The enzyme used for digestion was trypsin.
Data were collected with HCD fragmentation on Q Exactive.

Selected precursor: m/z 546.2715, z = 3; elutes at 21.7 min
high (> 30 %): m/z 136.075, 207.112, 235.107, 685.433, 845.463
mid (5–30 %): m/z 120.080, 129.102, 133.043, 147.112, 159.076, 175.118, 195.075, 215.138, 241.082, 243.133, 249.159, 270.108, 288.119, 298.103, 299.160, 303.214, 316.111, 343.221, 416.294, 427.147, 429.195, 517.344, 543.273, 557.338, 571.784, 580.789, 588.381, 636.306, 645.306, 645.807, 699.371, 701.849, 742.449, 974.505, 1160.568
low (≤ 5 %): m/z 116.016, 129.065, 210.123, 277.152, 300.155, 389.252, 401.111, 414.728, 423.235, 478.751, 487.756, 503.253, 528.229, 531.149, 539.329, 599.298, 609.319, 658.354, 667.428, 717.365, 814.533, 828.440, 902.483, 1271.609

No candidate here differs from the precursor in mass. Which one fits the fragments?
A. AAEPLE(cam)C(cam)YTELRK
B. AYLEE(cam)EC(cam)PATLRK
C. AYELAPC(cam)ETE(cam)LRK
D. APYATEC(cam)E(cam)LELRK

Choice B, AYLEE(cam)EC(cam)PATLRK. Tally of matched b and y ions: 3 for A, 16 for B, 7 for C and 3 for D.

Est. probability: 0.90
Peaks accounted for:
ion	m/z
immonium Y	136.075
a2	207.112
y6	685.433
b2	235.107
y7	845.463
y8	974.505
y4	517.344
internal-EE(cam)-H2O	298.103
y5	588.381
y11^2	701.849
immonium C(cam)	133.043
y10-H2O^2	636.306
y1-H2O	129.102
internal-EE(cam)	316.111
internal-TL	215.138
y9^2	580.789
y10^2+i	645.807
internal-LEE(cam)	429.195
y3	416.294
y9-H2O^2	571.784
internal-EE(cam)-CO	288.119
y9	1160.568
y2	303.214
internal-LE	243.133
y6^2	343.221
y10^2	645.306
internal-YL-CO	249.159
y1	147.112
internal-PATLR	539.329
y7-NH3	828.440
y7^2	423.235
y8^2	487.756
internal-YL	277.152
y6-H2O	667.428
y10-H2O	1271.609
y8-H2O^2	478.751